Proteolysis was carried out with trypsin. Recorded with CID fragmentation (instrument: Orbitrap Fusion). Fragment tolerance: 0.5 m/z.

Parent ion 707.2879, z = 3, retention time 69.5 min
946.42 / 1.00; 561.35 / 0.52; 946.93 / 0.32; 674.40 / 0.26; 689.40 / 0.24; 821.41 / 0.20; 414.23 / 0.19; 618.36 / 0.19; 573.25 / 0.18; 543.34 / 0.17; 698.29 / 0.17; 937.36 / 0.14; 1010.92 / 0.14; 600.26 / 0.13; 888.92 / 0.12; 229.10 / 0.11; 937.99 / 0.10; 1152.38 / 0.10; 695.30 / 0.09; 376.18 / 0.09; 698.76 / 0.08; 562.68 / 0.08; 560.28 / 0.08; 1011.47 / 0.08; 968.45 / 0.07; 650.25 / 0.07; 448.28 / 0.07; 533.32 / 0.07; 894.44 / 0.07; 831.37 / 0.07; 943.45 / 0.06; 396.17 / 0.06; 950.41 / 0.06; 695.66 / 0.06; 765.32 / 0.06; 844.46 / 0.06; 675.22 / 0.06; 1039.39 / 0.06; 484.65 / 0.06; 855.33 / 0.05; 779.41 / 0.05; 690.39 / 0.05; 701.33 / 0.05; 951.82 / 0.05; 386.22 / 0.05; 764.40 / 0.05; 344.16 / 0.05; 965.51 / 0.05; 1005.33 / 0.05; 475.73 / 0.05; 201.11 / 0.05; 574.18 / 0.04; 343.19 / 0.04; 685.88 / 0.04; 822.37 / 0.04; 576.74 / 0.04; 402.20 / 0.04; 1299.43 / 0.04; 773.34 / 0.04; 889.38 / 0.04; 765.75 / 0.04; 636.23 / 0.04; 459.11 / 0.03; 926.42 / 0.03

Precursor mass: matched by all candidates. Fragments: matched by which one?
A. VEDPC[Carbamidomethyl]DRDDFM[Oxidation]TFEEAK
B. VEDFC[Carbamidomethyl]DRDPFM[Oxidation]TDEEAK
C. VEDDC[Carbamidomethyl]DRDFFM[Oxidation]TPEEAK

The answer is C, VEDDC[Carbamidomethyl]DRDFFM[Oxidation]TPEEAK. Matched ions (b and y): 8 for A, 8 for B and 18 for C.

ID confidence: high, 99%
Fragment matches: 229.10: b2; 344.16: b3; 475.73: y8-H2O²⁺; 484.65: y8²⁺; 573.25: y5; 574.18: y5 isotope; 576.74: b9²⁺; 650.25: b10²⁺; 674.40: y6; 675.22: y6 isotope; 765.32: b12-H2O²⁺; 821.41: y7; 831.37: y13²⁺; 888.92: y14²⁺; 937.36: y15-H2O²⁺; 946.42: y15²⁺; 950.41: y8-H2O; 951.82: b15²⁺; 968.45: y8; 1005.33: b8; 1010.92: y16²⁺; 1152.38: b9; 1299.43: b10